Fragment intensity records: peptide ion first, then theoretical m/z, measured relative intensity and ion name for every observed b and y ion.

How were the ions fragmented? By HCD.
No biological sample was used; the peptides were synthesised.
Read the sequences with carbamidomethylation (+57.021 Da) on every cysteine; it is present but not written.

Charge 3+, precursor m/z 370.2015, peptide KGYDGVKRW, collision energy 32
760.410 Th / 100 = y_6
489.293 Th / 84 = y_3
380.709 Th / 61 = y_6(2+)
323.195 Th / 52 = y_5(2+)
490.751 Th / 42 = y_8(2+)
645.383 Th / 37 = y_5
361.198 Th / 23 = y_2
462.240 Th / 17 = y_7(2+)
588.362 Th / 11 = y_4
464.214 Th / 9 = b_4
294.684 Th / 8 = y_4(2+)
245.150 Th / 5 = y_3(2+)
349.187 Th / 5 = b_3
205.097 Th / 3 = y_1
521.235 Th / 3 = b_5
186.124 Th / 2 = b_2
620.304 Th / 1 = b_6

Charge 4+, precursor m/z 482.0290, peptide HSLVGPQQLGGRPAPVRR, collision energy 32
483.291 Th / 100 = y_9(2+)
494.272 Th / 90 = b_5
603.863 Th / 88 = y_11(2+)
539.833 Th / 85 = y_10(2+)
744.929 Th / 73 = y_14(2+)
496.955 Th / 61 = y_14(3+)
175.119 Th / 56 = y_1
225.098 Th / 52 = b_2
477.948 Th / 35 = y_13(3+)
437.251 Th / 34 = b_4
667.892 Th / 30 = y_12(2+)
529.978 Th / 26 = y_15(3+)
716.418 Th / 20 = y_13(2+)
338.182 Th / 18 = b_3
794.463 Th / 18 = y_15(2+)
567.673 Th / 15 = y_16(3+)
596.683 Th / 14 = y_17(3+)
719.383 Th / 12 = b_7
402.911 Th / 8 = y_11(3+)
695.431 Th / 8 = y_6
348.219 Th / 7 = y_6(2+)
360.195 Th / 7 = b_7(2+)
591.325 Th / 6 = b_6
847.442 Th / 6 = b_8

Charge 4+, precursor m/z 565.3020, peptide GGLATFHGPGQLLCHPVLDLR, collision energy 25
677.691 Th / 100 = y_18(3+)
654.012 Th / 52 = y_17(3+)
288.203 Th / 30 = y_2
228.134 Th / 17 = b_3
571.307 Th / 14 = y_15(3+)
620.330 Th / 13 = y_16(3+)
787.927 Th / 13 = y_14(2+)
712.435 Th / 8 = y_6
715.386 Th / 8 = y_19(3+)
299.171 Th / 6 = b_4
759.417 Th / 6 = y_13(2+)
618.350 Th / 5 = y_10(2+)
356.721 Th / 4 = y_6(2+)
561.808 Th / 4 = y_9(2+)
115.050 Th / 2 = b_2
425.251 Th / 2 = y_7(2+)
505.266 Th / 2 = y_8(2+)
710.890 Th / 2 = y_12(2+)
741.368 Th / 2 = b_8
856.457 Th / 2 = y_15(2+)
400.219 Th / 1 = b_5